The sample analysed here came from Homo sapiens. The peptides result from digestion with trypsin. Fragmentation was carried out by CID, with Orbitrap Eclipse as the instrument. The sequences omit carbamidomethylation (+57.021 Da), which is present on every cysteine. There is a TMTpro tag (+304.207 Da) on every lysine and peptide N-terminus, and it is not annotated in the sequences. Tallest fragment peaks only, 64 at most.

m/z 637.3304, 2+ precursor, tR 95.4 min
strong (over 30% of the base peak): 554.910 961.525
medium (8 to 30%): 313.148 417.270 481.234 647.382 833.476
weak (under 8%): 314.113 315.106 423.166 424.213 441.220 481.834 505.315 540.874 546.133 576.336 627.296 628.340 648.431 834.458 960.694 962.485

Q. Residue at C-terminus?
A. F (phenylalanine).

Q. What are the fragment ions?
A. 313.15 = y2 +FF | 441.22 = y3 +Q | 627.30 = y4 +W | 505.32 = b2 +AE | 576.34 = b3 +A | 647.38 = b4 +A | 833.48 = b5 +W | 961.53 = b6 +Q | 628.34 = precursor-H2O++

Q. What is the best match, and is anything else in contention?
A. AEAAWQFF (confidence 0.99)

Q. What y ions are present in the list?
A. y2, y3 and y4.

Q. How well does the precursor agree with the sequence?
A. Against the calculated m/z of 637.3305, the error is -0.1 ppm.

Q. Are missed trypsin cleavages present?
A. Missed cleavages: none.